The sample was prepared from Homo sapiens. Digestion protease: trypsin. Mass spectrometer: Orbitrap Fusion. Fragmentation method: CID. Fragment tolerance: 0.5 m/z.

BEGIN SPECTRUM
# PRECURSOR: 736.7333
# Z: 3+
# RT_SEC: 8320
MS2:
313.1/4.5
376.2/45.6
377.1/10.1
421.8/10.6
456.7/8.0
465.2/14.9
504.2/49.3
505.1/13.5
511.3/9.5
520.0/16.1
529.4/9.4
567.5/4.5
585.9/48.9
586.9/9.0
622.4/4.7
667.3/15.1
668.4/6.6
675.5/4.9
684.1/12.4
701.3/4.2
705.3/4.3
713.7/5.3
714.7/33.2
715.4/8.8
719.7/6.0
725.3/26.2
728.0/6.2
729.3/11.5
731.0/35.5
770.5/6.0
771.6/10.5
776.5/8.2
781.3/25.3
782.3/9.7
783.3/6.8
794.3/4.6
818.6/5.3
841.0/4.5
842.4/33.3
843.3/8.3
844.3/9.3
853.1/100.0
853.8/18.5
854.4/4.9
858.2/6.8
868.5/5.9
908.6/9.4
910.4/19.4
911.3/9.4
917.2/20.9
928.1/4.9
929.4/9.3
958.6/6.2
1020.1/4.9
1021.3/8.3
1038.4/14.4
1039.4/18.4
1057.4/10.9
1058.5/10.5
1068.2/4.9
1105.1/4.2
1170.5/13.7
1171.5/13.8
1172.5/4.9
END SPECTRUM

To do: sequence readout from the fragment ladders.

Taking the precursor at m/z 736.7333 with its charge of 3+, we get a neutral mass of 2207.178 Da.

y series from the C-terminal end, starting value H2O + H+ (19.018):
y1 376.2: +357.2 = K(+229.16)
y2 504.2: +128.0 = Q
y3 667.3: +163.1 = Y
y4 781.3: +114.0 = N
y5 910.4: +129.1 = E
y6 1038.4: +128.0 = Q
The whole peptide (MH+) lies 1169.8 above the last y ion, matching a gap that this step does not resolve

The b-ion series, read from the N-terminus, with a start of 1.007 (one proton):
b? 729.3: +728.3 = a gap that this step does not resolve
b? 842.4: +113.1 = L/I
b? 929.4: +87.0 = S
b? 1057.4: +128.0 = Q
b? 1170.5: +113.1 = L/I

From these steps alone: [gap 728.3]LSQLQENYQK(tmt). Read L as L or I.

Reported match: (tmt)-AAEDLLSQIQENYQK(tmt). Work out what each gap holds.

The gap of 728.3 is (tmt)-AAEDL, calculated 728.391.
The peptide's calculated mass is 2207.184 Da.

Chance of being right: 0.99
Peak identities: 376.2 = y1 | 504.2 = y2 | 667.3 = y3 | 781.3 = y4 | 910.4 = y5 | 1038.4 = y6 | 684.1 = y9++ | 729.3 = b5 | 842.4 = b6 | 929.4 = b7 | 465.2 = b7++ | 1057.4 = b8 | 529.4 = b8++ | 1170.5 = b9 | 585.9 = b9++ | 714.7 = b11++ | 771.6 = b12++ | 853.1 = b13++ | 705.3 = b11-H2O++ | 701.3 = a5 | 377.1 = y1 13C | 505.1 = y2 13C | 668.4 = y3 13C | 782.3 = y4 13C | 843.3 = b6 13C | 911.3 = y5 13C